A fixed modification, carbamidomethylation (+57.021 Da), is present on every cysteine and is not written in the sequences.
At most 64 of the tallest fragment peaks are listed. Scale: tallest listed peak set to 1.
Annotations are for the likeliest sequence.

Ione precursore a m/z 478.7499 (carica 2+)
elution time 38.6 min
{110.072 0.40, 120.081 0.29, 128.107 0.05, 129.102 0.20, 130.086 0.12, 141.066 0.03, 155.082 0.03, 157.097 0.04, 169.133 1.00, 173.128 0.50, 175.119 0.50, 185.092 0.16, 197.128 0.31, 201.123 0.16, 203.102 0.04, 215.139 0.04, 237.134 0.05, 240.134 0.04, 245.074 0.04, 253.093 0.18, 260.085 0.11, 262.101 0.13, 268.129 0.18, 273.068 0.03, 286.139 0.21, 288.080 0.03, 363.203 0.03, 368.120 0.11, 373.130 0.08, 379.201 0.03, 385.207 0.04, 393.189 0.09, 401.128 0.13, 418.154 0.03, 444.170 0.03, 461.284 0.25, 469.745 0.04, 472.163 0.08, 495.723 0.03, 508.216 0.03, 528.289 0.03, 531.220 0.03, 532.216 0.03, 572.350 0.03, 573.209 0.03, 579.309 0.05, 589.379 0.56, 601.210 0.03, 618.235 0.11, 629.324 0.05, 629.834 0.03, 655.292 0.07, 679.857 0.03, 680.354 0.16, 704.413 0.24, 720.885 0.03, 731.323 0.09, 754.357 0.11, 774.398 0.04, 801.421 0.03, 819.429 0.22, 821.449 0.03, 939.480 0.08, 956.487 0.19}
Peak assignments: {"y1 +R": 175.12, "y4 +GTK": 461.28, "y5 +K": 589.38, "y7 +DD": 819.43, "b2 +HD": 253.09, "b3 +D": 368.12, "y5-NH3": 572.35, "y7-H2O": 801.42, "prec-H2O++": 469.75, "prec": 956.49, "imm(H)": 110.07}
Match: HDDKGTKR - near certain, 98%
Formula: C38H65N15O14
Calculated monoisotopic mass: 955.4835 Da
Matched intensity: 31%
Backbone bonds with an ion: 5 of 7
Taxon: Homo sapiens
Order not shown by the fragments: G5-K7

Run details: The sample comes from Homo sapiens. The technique used to fragment the peptides was HCD.